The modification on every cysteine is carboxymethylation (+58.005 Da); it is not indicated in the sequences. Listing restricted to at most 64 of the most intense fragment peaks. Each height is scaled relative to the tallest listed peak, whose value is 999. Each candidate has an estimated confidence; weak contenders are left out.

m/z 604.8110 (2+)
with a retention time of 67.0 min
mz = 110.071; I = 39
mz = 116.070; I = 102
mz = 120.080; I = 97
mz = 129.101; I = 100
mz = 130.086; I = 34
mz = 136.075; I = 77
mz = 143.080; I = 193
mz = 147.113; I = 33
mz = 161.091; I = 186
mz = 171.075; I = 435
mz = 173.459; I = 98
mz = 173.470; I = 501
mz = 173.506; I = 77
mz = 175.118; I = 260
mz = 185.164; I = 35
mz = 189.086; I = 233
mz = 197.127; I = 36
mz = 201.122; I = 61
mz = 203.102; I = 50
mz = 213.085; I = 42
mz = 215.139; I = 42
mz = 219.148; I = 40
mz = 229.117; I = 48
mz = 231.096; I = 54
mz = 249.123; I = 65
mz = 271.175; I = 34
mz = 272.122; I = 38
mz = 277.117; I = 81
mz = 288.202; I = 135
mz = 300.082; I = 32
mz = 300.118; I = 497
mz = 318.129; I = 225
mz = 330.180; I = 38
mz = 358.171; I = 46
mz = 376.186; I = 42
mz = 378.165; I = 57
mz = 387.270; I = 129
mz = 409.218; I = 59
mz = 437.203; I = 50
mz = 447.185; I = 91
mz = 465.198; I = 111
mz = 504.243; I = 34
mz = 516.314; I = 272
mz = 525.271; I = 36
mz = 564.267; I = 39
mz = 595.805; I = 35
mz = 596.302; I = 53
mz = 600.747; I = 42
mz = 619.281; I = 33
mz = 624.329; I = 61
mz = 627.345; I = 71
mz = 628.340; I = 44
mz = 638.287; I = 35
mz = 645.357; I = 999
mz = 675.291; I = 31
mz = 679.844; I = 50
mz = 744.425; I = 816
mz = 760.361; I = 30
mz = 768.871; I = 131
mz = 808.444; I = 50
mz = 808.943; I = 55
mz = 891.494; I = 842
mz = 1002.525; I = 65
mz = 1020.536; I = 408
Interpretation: STEFVEEVIR
Conf.: 99%
Runners-up: -
Modified residues: none
Chemical formula: C53H85N13O19
Calculated mass: 1207.6085 Da
Mass error: -0.8 ppm
Intensity explained: 75%
Bond coverage: 8 of 9
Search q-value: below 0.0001
Residues whose order the peaks leave open: S1-T2
Peak labels:
120.080  imm(F)
161.091  a2
171.075  b2-H2O
175.118  y1
189.086  b2
201.122  int VE-CO
203.102  int TE-CO
213.085  int TE-H2O
229.117  int VE
231.096  int TE
249.123  int EF-CO
271.175  y2-NH3
277.117  int EF
288.202  y2
300.118  b3-H2O
318.129  b3
376.186  int EFV
378.165  int TEF
387.270  y3
437.203  a4
447.185  b4-H2O
465.198  b4
516.314  y4
564.267  b5
595.805  precursor-H2O(2+)
596.302  precursor-NH3(2+)
627.345  y5-H2O
645.357  y5
744.425  y6
891.494  y7
1002.525  y8-H2O
1020.536  y8

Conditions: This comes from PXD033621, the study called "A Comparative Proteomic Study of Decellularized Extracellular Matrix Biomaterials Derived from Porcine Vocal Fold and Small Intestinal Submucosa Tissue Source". Sample: Sus scrofa. Sample conditions: material: vocal fold; treatment: decellularized. Cleaved with trypsin. Spectrometer: Orbitrap Fusion.